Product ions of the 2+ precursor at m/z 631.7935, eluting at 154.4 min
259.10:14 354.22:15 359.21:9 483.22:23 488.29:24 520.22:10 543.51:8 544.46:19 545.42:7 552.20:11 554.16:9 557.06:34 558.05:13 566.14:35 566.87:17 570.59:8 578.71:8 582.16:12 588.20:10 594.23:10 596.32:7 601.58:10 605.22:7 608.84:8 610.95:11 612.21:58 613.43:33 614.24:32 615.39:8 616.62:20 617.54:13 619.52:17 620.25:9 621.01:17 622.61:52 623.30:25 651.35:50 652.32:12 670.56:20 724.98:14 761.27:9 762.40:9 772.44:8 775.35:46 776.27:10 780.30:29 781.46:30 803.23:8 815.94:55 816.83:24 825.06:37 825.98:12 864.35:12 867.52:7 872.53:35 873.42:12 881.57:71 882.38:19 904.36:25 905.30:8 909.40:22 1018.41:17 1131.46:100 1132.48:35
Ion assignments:
359.21 → y(3)
488.29 → y(4)
651.35 → y(5)
780.30 → y(6)
909.40 → y(7)
354.22 → b(3)
483.22 → b(4)
612.21 → b(5)
775.35 → b(6)
904.36 → b(7)
1018.41 → b(8)
1131.46 → b(9)
594.23 → b(5)-H2O
622.61 → precursor-H2O(2+)
652.32 → y(5)+i
776.27 → b(6)+i
905.30 → b(7)+i
1132.48 → b(9)+i
Call: [Gln->pyro-Glu]-QLEEEYENLL
Match probability: 0.99
Elemental formula: C56H83N11O22
Monoisotopic mass: 1261.5714 Da
Matched intensity: 40%
Cleavages seen: 7 of 9
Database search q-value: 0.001
Protein match: Desmoplakin (DSP, P15924)

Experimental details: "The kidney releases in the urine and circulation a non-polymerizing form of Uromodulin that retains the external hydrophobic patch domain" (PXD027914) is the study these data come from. The sample was prepared from Homo sapiens. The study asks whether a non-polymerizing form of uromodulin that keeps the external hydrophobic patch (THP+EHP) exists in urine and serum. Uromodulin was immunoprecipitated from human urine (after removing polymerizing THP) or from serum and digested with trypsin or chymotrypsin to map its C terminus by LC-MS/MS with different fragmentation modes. Digested with chymotrypsin. Fragmentation: CID. Fragments were measured at unit resolution, so match them within 0.5 m/z.